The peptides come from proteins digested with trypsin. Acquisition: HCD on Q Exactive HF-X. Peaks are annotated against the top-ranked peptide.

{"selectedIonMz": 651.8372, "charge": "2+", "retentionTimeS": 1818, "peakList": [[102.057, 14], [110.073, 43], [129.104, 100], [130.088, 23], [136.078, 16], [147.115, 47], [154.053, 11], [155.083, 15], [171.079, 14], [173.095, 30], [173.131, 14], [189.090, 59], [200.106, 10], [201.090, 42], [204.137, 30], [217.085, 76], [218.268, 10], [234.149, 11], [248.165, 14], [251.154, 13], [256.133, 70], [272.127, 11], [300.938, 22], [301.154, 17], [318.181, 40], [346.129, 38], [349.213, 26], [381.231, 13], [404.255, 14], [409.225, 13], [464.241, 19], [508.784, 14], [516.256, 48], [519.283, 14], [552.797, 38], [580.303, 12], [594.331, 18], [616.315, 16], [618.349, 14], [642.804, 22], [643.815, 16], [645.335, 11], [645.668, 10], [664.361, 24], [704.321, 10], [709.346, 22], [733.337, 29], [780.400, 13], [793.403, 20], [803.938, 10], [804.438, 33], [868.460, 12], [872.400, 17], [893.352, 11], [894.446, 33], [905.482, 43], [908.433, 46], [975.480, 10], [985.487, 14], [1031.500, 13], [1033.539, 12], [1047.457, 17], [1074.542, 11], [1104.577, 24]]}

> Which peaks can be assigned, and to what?
147.115 y1 +K, 204.137 y2 +G, 318.181 y3 +N, 594.331 y5 +YI, 780.400 y7 +AD, 894.446 y8 +N, 1031.500 y9 +H, 516.256 y9++, 616.315 y11++ +SL, 409.225 b4, 872.400 b8, 985.487 b9 +I, 129.104 y1-H2O, 130.088 y1-NH3, 301.154 y3-NH3, 381.231 a4, 110.073 imm(H), 136.078 imm(Y)

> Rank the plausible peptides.
ASLHNADYINGK [very strong]

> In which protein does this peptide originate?
DNA ligase (ligA, A0A1D2LXL3, Brochothrix thermosphacta), residues 348 to 359.

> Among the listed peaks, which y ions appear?
y1, y2, y3, y5, y7, y8, y9 and y11.

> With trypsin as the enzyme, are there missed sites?
None were missed.

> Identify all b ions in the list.
b4, b8 and b9.